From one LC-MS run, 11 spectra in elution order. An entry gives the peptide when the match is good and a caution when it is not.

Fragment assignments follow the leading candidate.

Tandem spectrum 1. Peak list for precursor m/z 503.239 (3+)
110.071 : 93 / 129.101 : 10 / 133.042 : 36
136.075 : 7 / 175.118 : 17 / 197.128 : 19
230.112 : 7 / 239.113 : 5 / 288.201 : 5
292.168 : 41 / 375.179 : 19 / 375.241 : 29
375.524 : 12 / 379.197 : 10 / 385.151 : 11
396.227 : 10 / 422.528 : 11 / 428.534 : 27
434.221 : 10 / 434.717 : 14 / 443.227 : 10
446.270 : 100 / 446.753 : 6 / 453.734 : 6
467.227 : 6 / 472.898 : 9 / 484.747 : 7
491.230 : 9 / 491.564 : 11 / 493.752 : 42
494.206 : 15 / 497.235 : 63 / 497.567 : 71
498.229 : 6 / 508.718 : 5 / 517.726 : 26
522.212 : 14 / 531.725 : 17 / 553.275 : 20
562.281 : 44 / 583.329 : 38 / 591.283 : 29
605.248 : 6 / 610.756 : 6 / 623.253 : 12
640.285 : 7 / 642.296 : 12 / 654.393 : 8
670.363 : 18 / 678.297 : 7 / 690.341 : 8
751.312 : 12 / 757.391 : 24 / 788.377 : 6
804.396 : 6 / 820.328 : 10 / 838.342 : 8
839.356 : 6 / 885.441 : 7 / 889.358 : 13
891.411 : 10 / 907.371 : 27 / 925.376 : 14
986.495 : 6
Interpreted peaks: immonium H at 110.07, immonium C(cam) at 133.04, y1 at 175.12, a2 at 197.13, TQ internal at 230.11, HT internal at 239.11, y2 at 288.20, y5 2+ at 292.17, y7 2+ at 379.20, b3 at 385.15, y11 3+ at 428.53, y8-H2O 2+ at 434.22, y8-NH3 2+ at 434.72, y8 2+ at 443.23, y4 at 446.27, y9-H2O 2+ at 484.75, y9 2+ at 493.75, p-H2O 3+ at 497.24, p-NH3 3+ at 497.57, b4 at 522.21, b9 2+ at 531.73, y10-H2O 2+ at 553.28, y10 2+ at 562.28, y5 at 583.33, b5-H2O at 605.25, b11 2+ at 610.76, b5 at 623.25, y11 2+ at 642.30, y6 at 670.36, b6 at 751.31, y7 at 757.39, b7-H2O at 820.33, b7 at 838.34, y8 at 885.44, b8-H2O at 907.37, b8 at 925.38, y9 at 986.50
Peptide: [Glu->pyro-Glu]-ELC[Carbamidomethyl]HTQSSHASLR
Conf.: likely
Alternatives: none in contention
Observed mass: 1506.695 Da

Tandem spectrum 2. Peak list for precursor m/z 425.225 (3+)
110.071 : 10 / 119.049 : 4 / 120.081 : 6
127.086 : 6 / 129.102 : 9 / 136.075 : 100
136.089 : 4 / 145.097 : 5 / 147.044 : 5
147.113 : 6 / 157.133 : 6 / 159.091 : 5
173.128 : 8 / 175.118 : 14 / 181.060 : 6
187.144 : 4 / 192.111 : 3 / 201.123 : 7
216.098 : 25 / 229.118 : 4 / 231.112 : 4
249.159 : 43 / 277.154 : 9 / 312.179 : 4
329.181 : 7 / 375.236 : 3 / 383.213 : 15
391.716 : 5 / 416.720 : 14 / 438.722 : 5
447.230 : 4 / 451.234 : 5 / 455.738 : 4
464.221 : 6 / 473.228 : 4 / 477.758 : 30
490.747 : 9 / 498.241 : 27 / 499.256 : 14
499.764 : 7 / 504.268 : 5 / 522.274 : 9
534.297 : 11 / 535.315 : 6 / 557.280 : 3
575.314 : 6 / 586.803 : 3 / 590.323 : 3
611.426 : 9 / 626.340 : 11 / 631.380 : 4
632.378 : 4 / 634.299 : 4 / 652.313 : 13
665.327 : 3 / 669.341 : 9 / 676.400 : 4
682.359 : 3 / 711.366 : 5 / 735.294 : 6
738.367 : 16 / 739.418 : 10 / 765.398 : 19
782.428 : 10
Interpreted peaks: immonium H at 110.07, immonium Y at 136.08, LS-CO internal at 173.13, y1 at 175.12, y3 2+ at 192.11, LS internal at 201.12, SQ internal at 216.10, a2 at 249.16, b2 at 277.15, y2 at 312.18, LSQ internal at 329.18, y3 at 383.21, y6 2+ at 391.72, y7-NH3 2+ at 447.23, y8-NH3 2+ at 490.75, y4 at 498.24, y8 2+ at 499.26, y5-NH3 at 652.31, y5 at 669.34, y6-NH3 at 765.40, y6 at 782.43
Peptide: YLSQLK[Carbamyl]DAHR
Conf.: probable
Alternatives: none in contention
Calculated monoisotopic mass: 1272.6575 Da
From protein: Coatomer subunit epsilon (COPE, O14579)
Residues: 273-282
Observed mass: 1272.653 Da

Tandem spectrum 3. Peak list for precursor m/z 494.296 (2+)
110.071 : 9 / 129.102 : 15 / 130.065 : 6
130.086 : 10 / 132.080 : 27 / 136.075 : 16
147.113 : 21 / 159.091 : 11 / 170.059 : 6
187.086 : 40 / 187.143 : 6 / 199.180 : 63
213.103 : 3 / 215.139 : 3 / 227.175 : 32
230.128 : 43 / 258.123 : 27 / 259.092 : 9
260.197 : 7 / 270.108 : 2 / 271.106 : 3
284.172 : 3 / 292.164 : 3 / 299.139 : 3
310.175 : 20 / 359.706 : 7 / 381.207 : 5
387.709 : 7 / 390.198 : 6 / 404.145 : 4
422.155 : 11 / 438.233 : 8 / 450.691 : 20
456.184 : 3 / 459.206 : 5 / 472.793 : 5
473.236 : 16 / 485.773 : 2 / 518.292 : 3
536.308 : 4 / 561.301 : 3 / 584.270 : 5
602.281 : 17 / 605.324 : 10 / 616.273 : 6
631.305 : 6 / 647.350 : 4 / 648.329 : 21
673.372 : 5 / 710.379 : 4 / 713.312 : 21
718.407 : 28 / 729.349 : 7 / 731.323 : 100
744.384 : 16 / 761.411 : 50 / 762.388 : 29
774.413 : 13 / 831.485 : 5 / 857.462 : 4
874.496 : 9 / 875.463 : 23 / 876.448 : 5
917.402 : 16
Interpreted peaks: y1-H2O at 129.10, y1-NH3 at 130.09, y1 at 147.11, y4-NH3 2+ at 187.09, a2 at 199.18, b2 at 227.18, y7 2+ at 381.21, y4 at 390.20, y5 at 561.30, y6-NH3 at 631.31, y6 at 648.33, y7-NH3 at 744.38, y7 at 761.41, y8-NH3 at 857.46, y8 at 874.50
Peptide: LLLSK[Carbamyl]GADK
Conf.: probable
Alternatives: none in contention
Calculated monoisotopic mass: 986.5760 Da
From protein: Myotrophin (MTPN, P58546)
Residues: 86-94
Observed mass: 986.577 Da

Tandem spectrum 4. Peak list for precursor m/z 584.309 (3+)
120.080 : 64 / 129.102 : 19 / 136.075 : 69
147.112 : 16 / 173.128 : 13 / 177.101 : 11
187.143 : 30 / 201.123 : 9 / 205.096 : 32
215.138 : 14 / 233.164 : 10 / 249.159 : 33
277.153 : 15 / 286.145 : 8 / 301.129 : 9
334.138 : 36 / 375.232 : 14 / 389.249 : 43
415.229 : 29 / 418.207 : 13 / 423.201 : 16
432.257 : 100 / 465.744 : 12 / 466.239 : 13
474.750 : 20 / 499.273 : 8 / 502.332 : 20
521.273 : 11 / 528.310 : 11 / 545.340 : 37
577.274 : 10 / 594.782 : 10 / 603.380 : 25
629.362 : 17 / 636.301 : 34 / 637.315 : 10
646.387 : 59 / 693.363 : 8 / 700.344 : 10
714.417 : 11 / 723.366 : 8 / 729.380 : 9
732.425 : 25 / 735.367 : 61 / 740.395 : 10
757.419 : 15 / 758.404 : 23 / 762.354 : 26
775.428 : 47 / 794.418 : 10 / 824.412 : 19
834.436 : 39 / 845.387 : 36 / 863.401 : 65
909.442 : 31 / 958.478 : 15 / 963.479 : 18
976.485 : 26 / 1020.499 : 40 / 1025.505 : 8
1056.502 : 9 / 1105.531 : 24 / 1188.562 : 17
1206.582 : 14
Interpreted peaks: y1-H2O at 129.10, immonium Y at 136.08, y1 at 147.11, TL-CO internal at 187.14, TL internal at 215.14, a2 at 249.16, b2 at 277.15, YH internal at 301.13, y3 at 375.23, y4-NH3 at 415.23, b7-H2O 2+ at 423.20, y4 at 432.26, y5-NH3 at 528.31, y5 at 545.34, b4 at 577.27, b10-H2O 2+ at 594.78, y6-NH3 at 629.36, y6 at 646.39, y7-H2O at 757.42, y7-NH3 at 758.40, b6 at 762.35, y7 at 775.43, y14 2+ at 794.42, b7-H2O at 845.39, b7 at 863.40, b8-H2O at 958.48, b8 at 976.49, b9 at 1105.53, b10-H2O at 1188.56, b10 at 1206.58
Peptide: YLYHGQTLETLGGK[Carbamyl]K
Conf.: probable
Alternatives: none in contention
Calculated monoisotopic mass: 1749.9050 Da
From protein: Transforming growth factor-beta-induced protein ig-h3 (TGFBI, Q15582)
Residues: 448-462
Observed mass: 1749.905 Da

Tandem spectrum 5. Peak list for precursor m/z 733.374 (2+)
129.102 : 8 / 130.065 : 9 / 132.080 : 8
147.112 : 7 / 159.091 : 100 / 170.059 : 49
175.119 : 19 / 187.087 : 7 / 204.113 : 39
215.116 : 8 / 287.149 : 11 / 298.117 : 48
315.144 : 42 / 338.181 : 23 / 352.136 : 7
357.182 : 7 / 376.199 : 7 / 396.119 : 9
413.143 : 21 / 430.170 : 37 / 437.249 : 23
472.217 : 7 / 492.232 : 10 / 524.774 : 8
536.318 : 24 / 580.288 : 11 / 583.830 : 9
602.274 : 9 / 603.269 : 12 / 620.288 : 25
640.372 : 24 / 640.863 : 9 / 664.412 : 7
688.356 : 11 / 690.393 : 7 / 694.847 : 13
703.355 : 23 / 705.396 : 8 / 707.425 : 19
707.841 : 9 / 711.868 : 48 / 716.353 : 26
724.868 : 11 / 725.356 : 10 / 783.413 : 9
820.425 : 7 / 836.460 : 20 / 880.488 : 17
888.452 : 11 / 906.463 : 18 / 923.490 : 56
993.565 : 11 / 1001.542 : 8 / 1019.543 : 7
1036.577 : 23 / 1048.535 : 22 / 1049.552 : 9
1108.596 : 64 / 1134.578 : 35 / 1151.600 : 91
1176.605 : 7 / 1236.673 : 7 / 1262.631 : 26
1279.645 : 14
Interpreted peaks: immonium W at 159.09, y1 at 175.12, a2 at 287.15, b2-NH3 at 298.12, b2 at 315.14, y2 at 338.18, b3-NH3 at 413.14, b3 at 430.17, y3 at 437.25, y4 at 536.32, y5-NH3 at 690.39, y6 at 836.46, y7-NH3 at 906.46, y7 at 923.49, y8-NH3 at 1019.54, y8 at 1036.58, y9-NH3 at 1134.58, y9 at 1151.60, y10-NH3 at 1262.63
Peptide: WQDLSEK[Carbamyl]VVYR
Conf.: probable
Alternatives: none in contention
Calculated monoisotopic mass: 1464.7361 Da
Observed mass: 1464.733 Da

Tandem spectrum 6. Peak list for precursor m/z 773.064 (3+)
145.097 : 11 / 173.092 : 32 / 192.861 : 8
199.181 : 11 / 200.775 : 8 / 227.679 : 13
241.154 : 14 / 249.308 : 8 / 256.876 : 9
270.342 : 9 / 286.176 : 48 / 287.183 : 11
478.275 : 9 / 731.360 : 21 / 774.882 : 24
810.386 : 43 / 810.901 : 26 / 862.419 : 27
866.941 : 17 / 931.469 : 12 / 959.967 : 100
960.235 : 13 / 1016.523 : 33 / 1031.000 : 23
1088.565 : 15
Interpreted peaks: a2 at 145.10, b2 at 173.09, b3 at 286.18, y12 2+ at 731.36, y13 2+ at 774.88, y14 2+ at 810.39, y7 at 862.42, y15 2+ at 866.94, y16 2+ at 931.47, y17 2+ at 959.97, y18 2+ at 1016.52
Peptide: TALIGEIASPNYPKPYPENSR
Conf.: probable
Alternatives: none in contention
Calculated monoisotopic mass: 2316.1750 Da
From protein: Complement C1s subcomponent (C1S, P09871)
Residues: 181-201
Observed mass: 2316.170 Da

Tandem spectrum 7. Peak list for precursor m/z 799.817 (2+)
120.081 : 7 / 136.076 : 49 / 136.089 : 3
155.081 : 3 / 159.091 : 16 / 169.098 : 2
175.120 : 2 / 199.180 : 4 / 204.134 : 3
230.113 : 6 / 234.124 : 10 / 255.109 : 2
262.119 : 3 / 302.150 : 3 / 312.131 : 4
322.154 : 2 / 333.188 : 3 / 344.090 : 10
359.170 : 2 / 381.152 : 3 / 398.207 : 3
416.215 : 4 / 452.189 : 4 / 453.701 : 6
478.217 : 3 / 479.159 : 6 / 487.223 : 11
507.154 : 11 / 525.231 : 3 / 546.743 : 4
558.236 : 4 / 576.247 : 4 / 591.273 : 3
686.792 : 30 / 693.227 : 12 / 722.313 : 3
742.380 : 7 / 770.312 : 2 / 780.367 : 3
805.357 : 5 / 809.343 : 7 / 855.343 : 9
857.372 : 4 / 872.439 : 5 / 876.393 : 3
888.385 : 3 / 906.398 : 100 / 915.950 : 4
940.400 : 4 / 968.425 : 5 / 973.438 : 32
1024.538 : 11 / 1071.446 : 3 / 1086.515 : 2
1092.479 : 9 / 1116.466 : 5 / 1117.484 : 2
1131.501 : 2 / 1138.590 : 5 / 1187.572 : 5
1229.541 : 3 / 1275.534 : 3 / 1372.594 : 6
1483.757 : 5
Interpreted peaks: immonium Y at 136.08, immonium W at 159.09, y1 at 175.12, y3 at 333.19, b3 at 344.09, y8 2+ at 453.70, a4 at 479.16, b4 at 507.15, y9 2+ at 546.74, EYWP internal at 576.25, y5 at 591.27, b5 at 693.23, y6 at 722.31, y7 at 809.34, y8-H2O at 888.39, y8 at 906.40, y9 at 1092.48
Peptide: C[Pyro-carbamidomethyl]AEYWPSMEEGTR
Conf.: likely
Alternatives: none in contention
Observed mass: 1597.619 Da

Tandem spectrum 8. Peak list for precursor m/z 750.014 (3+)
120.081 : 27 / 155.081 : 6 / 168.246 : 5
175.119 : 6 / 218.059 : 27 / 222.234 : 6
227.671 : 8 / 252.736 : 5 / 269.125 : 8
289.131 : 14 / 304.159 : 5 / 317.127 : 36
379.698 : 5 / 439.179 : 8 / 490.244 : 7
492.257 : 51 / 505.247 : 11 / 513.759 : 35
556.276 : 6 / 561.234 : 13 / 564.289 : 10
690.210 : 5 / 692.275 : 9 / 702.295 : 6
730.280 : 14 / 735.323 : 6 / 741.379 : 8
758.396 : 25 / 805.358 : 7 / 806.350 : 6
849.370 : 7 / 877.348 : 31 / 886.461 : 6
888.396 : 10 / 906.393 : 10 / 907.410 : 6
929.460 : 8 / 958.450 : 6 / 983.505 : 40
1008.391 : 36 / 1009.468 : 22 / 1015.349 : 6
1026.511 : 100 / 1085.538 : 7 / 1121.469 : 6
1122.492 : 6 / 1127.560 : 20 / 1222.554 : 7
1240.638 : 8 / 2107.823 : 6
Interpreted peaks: immonium F at 120.08, PG internal at 155.08, y1 at 175.12, b2 at 218.06, PGN internal at 269.13, a3 at 289.13, y2 at 304.16, b3 at 317.13, y5 2+ at 379.70, y3 at 490.24, y8-NH3 2+ at 505.25, y8 2+ at 513.76, y9 2+ at 564.29, b8 at 730.28, y5-NH3 at 741.38, y5 at 758.40, b9 at 877.35, y7 at 929.46, b10 at 1008.39, y8-NH3 at 1009.47, y8 at 1026.51, b11 at 1121.47, y9 at 1127.56, y10 at 1240.64
Peptide: C[Carbamidomethyl]GVPDSGGFMLTPGNPK[Carbamyl]WER
Conf.: probable
Alternatives: none in contention
Calculated monoisotopic mass: 2247.0201 Da
From protein: Neutrophil collagenase (MMP8, P22894)
Residues: 91-110
Observed mass: 2247.020 Da

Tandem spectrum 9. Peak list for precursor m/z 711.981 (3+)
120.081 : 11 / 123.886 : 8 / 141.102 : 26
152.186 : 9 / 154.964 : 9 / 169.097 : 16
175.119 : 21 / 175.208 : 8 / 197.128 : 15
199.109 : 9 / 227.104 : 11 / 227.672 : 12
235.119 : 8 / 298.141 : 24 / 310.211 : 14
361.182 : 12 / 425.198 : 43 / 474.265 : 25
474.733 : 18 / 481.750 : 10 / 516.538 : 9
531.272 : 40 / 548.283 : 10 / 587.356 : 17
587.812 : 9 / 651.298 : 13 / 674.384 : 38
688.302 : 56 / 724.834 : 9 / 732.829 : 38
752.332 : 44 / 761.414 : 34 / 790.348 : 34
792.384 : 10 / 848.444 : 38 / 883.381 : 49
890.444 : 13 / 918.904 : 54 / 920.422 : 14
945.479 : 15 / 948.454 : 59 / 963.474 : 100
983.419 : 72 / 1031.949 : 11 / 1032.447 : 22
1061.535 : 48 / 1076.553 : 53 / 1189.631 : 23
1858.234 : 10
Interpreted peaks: immonium F at 120.08, a2 at 141.10, b2 at 169.10, y1 at 175.12, b3 at 298.14, y4 at 548.28, y11 2+ at 651.30, y17 3+ at 688.30, y12 2+ at 732.83, y13 2+ at 790.35, y14 2+ at 883.38, y15 2+ at 918.90, y16 2+ at 983.42, y17 2+ at 1031.95, y17 2+ M+1 at 1032.45
Peptide: APEAWDYGQGFVNEEMIR with a sodium ion in place of a proton (+21.982 Da); the site is not settled
Conf.: probable
Alternatives: none in contention
From protein: NADH-cytochrome b5 reductase 3 (CYB5R3, P00387)
Residues: 242-259
Observed mass: 2132.921 Da

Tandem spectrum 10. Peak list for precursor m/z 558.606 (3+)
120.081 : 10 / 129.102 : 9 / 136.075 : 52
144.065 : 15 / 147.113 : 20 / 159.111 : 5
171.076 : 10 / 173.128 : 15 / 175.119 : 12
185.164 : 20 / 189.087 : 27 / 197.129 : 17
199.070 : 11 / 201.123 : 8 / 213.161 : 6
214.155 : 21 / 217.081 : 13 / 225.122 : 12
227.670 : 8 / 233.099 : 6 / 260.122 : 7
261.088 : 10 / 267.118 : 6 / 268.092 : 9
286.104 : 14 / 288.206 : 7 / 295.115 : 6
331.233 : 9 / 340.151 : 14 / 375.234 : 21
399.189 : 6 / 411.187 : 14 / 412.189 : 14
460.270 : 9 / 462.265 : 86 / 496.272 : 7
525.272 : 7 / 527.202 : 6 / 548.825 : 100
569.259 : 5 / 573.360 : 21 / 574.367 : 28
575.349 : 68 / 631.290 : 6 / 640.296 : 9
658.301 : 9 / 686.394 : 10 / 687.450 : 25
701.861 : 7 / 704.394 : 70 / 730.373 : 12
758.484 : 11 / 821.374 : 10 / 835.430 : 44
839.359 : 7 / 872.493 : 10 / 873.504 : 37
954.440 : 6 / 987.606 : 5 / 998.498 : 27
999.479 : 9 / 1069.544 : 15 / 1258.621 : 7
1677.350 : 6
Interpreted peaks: immonium Y at 136.08, SI-CO internal at 173.13, y1 at 175.12, a2 at 189.09, b2-H2O at 199.07, SI internal at 201.12, b2 at 217.08, STA internal at 260.12, ME internal at 261.09, b3-H2O at 286.10, y2 at 288.21, y3 at 375.23, b4-H2O at 399.19, y4 at 462.27, y5 at 575.35, b7-H2O at 658.30, y6 at 704.39, b8-H2O at 821.37, y7 at 835.43, y8 at 998.50, y9 at 1069.54
Peptide: N[Deamidated]TSISTAYMELSSLR
Conf.: probable
Alternatives: none in contention
Calculated monoisotopic mass: 1672.7978 Da
From protein: Immunoglobulin heavy variable 1-8 (IGHV1-8, P0DP01)
Residues: 92-106
Observed mass: 1672.796 Da

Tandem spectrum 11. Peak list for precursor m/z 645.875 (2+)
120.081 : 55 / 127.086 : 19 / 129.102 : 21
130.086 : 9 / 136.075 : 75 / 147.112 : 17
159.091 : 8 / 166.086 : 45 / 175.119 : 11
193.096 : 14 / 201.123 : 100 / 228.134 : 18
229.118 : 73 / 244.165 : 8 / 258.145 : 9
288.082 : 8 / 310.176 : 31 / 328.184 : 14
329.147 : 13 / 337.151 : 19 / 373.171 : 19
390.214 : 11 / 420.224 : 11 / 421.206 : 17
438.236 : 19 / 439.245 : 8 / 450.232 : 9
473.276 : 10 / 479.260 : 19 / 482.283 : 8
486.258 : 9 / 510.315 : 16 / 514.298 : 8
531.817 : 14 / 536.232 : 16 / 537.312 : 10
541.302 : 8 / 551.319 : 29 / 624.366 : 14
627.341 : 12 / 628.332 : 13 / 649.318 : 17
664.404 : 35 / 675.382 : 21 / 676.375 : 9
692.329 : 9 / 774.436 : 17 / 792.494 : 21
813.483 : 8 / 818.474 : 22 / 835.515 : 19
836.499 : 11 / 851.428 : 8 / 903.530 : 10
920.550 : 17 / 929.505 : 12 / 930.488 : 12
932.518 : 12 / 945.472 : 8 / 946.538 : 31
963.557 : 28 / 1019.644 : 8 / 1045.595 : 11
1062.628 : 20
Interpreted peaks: y1-H2O at 129.10, y1-NH3 at 130.09, immonium Y at 136.08, y1 at 147.11, a2 at 201.12, VQ internal at 228.13, b2 at 229.12, y2 at 310.18, b3 at 328.18, y3-H2O at 420.22, y3-NH3 at 421.21, y3 at 438.24, y7 2+ at 482.28, y8 2+ at 531.82, y4 at 551.32, b5 at 627.34, y5 at 664.40, y6-NH3 at 818.47, y6 at 835.52, b7-NH3 at 836.50, y7-NH3 at 946.54, y7 at 963.56, y8-NH3 at 1045.60, y8 at 1062.63
Peptide: DIVQK[Carbamyl]LLQYK
Conf.: probable
Alternatives: none in contention
Calculated monoisotopic mass: 1289.7343 Da
From protein: Scaffold protein ILK (ILK, Q13418)
Residues: 81-90
Observed mass: 1289.735 Da

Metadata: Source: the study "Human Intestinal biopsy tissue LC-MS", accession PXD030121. organism=Homo sapiens. Digestion of the proteins employed trypsin. The spectra come from Orbitrap Exploris 480, and fragmentation was by HCD.